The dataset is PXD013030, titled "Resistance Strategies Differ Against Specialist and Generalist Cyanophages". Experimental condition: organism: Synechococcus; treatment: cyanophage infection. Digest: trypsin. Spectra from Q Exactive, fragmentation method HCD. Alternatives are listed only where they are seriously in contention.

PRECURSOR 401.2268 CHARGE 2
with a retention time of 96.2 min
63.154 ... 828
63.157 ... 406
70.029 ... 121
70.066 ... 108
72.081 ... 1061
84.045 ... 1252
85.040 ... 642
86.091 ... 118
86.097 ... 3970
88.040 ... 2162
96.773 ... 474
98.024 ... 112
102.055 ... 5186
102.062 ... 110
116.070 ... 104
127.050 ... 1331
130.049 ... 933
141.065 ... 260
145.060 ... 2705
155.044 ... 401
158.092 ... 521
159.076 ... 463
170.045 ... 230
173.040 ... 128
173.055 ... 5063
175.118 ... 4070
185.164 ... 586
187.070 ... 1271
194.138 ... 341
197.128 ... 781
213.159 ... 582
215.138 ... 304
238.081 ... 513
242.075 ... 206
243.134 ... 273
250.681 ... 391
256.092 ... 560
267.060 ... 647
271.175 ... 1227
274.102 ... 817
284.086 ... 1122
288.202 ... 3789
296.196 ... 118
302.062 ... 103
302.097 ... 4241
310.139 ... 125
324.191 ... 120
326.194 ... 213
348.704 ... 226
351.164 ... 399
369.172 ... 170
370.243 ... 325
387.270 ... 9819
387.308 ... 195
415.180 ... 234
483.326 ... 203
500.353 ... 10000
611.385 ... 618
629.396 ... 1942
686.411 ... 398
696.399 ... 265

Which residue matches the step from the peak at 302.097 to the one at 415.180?
The two peaks differ by 113.083; this matches leucine or isoleucine (L/I), residue mass 113.084.

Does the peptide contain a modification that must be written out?
No reportable modification.

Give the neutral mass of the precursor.
800.439 Da, from (m/z − 1.00728) × 2.

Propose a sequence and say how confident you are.
DGEIVLR
Confidence in the match: 99%
Lower-ranked matches: none

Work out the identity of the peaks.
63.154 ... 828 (none)
63.157 ... 406 (none)
70.029 ... 121 (none)
70.066 ... 108 (none)
72.081 ... 1061 (imm V)
84.045 ... 1252 (imm E-H2O)
85.040 ... 642 (none)
86.091 ... 118 (none)
86.097 ... 3970 (imm L/I)
88.040 ... 2162 (a1)
96.773 ... 474 (none)
98.024 ... 112 (none)
102.055 ... 5186 (imm E)
102.062 ... 110 (none)
116.070 ... 104 (none)
127.050 ... 1331 (none)
130.049 ... 933 (none)
141.065 ... 260 (none)
145.060 ... 2705 (a2)
155.044 ... 401 (b2-H2O)
158.092 ... 521 (y1-NH3)
159.076 ... 463 (int(GE-CO))
170.045 ... 230 (none)
173.040 ... 128 (none)
173.055 ... 5063 (b2)
175.118 ... 4070 (y1)
185.164 ... 586 (int(IV-CO))
187.070 ... 1271 (int(GE))
194.138 ... 341 (none)
197.128 ... 781 (none)
213.159 ... 582 (int(IV))
215.138 ... 304 (int(EI-CO))
238.081 ... 513 (none)
242.075 ... 206 (none)
243.134 ... 273 (int(EI))
250.681 ... 391 (y4^2+)
256.092 ... 560 (none)
267.060 ... 647 (none)
271.175 ... 1227 (y2-NH3)
274.102 ... 817 (a3)
284.086 ... 1122 (b3-H2O)
288.202 ... 3789 (y2)
296.196 ... 118 (none)
302.062 ... 103 (none)
302.097 ... 4241 (b3)
310.139 ... 125 (none)
324.191 ... 120 (none)
326.194 ... 213 (none)
348.704 ... 226 (none)
351.164 ... 399 (none)
369.172 ... 170 (none)
370.243 ... 325 (y3-NH3)
387.270 ... 9819 (y3)
387.308 ... 195 (none)
415.180 ... 234 (b4)
483.326 ... 203 (y4-NH3)
500.353 ... 10000 (y4)
611.385 ... 618 (y5-H2O)
629.396 ... 1942 (y5)
686.411 ... 398 (y6)
696.399 ... 265 (none)

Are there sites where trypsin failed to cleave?
Count: 0.